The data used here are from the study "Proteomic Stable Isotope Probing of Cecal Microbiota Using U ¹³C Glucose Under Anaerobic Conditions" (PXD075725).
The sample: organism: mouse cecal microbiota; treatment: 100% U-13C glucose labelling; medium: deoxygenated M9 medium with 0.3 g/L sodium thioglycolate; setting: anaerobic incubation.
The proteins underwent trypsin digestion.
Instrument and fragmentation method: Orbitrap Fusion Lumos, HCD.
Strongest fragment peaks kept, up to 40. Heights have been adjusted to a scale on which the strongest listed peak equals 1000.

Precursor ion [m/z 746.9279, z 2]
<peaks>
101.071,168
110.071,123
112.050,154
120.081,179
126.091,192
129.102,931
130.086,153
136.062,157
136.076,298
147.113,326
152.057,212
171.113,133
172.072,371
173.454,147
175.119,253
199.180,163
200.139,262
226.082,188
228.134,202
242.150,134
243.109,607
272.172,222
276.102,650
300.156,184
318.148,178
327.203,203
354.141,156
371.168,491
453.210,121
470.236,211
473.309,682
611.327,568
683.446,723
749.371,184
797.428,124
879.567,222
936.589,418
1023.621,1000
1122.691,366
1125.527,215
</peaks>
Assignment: NGAQVSGPVPLPTKK - 0.99
Chemical formula: C66H113N19O20
Precursor mass error: +0.2 ppm
Matched intensity: 64%
Observed mass: 1491.841 Da
Identified fragments:
y10	1023.621
y1-18	129.102
y6	683.446
y4	473.309
b3	243.109
b4	371.168
y9	936.589
b2	172.072
y11	1122.691
y1	147.113
internal QV-28	200.139
y8	879.567
b5	470.236
internal PTK	327.203
internal QV	228.134
b3-17	226.082
immonium Q	101.071
b4-17	354.141
y1-17	130.086
b5-17	453.210